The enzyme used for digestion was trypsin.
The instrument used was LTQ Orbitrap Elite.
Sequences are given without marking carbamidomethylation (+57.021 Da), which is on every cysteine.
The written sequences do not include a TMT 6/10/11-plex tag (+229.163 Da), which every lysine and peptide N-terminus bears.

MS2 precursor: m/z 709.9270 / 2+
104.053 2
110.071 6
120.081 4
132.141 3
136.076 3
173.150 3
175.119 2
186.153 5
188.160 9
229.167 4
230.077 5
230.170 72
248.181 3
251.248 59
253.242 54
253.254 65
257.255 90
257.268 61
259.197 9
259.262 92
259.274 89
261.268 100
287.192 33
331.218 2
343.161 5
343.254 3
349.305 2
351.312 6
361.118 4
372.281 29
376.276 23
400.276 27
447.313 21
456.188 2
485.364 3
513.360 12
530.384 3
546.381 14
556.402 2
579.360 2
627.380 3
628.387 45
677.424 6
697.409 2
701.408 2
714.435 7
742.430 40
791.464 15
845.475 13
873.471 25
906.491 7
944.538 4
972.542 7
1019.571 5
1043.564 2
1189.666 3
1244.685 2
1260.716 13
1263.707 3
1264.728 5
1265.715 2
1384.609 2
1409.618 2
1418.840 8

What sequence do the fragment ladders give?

The precursor's neutral mass is 1417.839 Da, given m/z 709.9270 and charge 2+.

y fragments, read from the C-terminus, starting with one water and one proton (19.018):
y1 376.276: +357.258 = K(+229.16)
y2 447.313: +71.037 = A
y3 546.381: +99.068 = V
y4 677.424: +131.043 = M
y5 791.464: +114.040 = N
y6 906.491: +115.027 = D
y7 1019.571: +113.080 = L/I
Step from the final y ion to the whole peptide (MH+): 399.28 = possibly A + V, or G + L/I, after taking off the terminal +229.16 (order not shown)

Reading the b ions from the N-terminus, with a proton (1.007) as the start:
b1 287.192: +286.185 = G with the terminal +229.16
b2 400.276: +113.084 = L/I
b3 513.360: +113.084 = L/I
b4 628.387: +115.027 = D
b5 742.430: +114.043 = N
b6 873.471: +131.041 = M
b7 972.542: +99.071 = V
The last b ion falls 428.29 short of MH+ minus water, which corresponds to possibly A + K(+229.16) (order not shown)

The matched peptide reads GILDNMVAK and has a calculated mass of 1417.837 Da. Telling L from I takes more than these masses.

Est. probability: 0.99
Ions assigned: tag ion at 230.170; b4 at 628.387; b5 at 742.430; b1 at 287.192; a2 at 372.281; b2 at 400.276; b6 at 873.471; y1 at 376.276; y2 at 447.313; y5 at 791.464; y3 at 546.381; a6 at 845.475; b3 at 513.360; a1 at 259.197; prec at 1418.840; y6 at 906.491; b7 at 972.542; a5 at 714.435; y4 at 677.424; int LDN at 343.161; y7 at 1019.571; a7 at 944.538; int DNM at 361.118; a3 at 485.364; immonium M at 104.053; prec-NH3^2 at 701.408